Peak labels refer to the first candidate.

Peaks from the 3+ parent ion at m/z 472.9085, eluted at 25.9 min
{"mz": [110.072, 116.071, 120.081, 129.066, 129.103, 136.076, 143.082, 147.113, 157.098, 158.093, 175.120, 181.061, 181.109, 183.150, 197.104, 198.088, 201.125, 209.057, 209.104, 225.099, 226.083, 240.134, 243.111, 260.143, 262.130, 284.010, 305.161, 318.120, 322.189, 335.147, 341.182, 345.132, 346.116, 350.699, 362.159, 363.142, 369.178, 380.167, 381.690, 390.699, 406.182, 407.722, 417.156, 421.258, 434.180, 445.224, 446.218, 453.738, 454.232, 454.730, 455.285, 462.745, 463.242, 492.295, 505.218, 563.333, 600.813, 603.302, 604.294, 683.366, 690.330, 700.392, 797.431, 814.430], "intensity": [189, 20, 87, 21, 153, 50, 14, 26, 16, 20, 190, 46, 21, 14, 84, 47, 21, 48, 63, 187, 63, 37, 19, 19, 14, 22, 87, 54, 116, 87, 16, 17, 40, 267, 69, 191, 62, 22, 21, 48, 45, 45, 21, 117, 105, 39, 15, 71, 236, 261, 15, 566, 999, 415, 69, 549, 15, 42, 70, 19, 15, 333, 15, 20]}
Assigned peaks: 110.072: immonium H; 120.081: immonium F; 143.082: int AA; 158.093: y1-17; 175.120: y1; 181.109: int HA-28; 209.104: int HA; 240.134: b2-17; 243.111: int QN; 305.161: y2-17; 322.189: y2; 350.699: y6(2+); 380.167: int QNH; 407.722: y7(2+); 421.258: y3; 463.242: y8-17(2+); 492.295: y4; 563.333: y5; 683.366: y6-17; 700.392: y6; 814.430: y7
Peptide candidates: {"QKSMQNHAAVFR": "90%"}
Chemical formula: C60H97N21O17S
Theoretical neutral mass: 1415.7092 Da
Error: -3.9 ppm
Share of listed intensity explained: 54%
Residues whose order the peaks leave open: Q1-Q5

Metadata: The sample comes from Homo sapiens. MS2 fragmentation method: HCD.